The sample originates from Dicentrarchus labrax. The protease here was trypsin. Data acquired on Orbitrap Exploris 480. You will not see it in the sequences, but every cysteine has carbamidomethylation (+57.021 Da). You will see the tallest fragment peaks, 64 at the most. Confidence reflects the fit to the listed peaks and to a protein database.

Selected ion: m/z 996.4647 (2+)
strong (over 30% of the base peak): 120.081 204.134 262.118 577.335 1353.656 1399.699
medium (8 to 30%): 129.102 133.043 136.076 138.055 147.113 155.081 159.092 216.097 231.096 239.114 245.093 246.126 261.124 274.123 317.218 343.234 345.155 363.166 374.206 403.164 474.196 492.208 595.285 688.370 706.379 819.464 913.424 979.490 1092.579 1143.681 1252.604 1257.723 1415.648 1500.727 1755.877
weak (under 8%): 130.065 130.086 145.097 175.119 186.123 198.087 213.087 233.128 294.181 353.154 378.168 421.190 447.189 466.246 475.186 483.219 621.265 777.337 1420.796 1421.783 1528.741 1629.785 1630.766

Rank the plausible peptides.
FNTEFTCLCIEPYIGK
Posterior probability: 99%
Also possible: -

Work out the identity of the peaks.
Imm-F: 120.081
y1-H2O: 129.102
y1-NH3: 130.086
Imm-C(cam): 133.043
Imm-Y: 136.076
y1: 147.113
y2-H2O: 186.123
internal NT-H2O: 198.087
y2: 204.134
internal TE-H2O: 213.087
internal NT: 216.097
internal TE: 231.096
internal PY-CO: 233.128
b2-NH3: 245.093
internal CL-CO: 246.126
internal PY: 261.124
b2: 262.118
internal CL: 274.123
y3: 317.218
b3-H2O: 345.155
b3: 363.166
internal PYI: 374.206
internal TEF: 378.168
internal CIE: 403.164
b4-H2O: 474.196
b4-NH3: 475.186
b4: 492.208
y5: 577.335
b5-H2O: 621.265
y6-H2O: 688.370
y6: 706.379
y7: 819.464
y8: 979.490
y9: 1092.579
y10: 1252.604
y11: 1353.656
y12: 1500.727

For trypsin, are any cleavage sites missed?
None.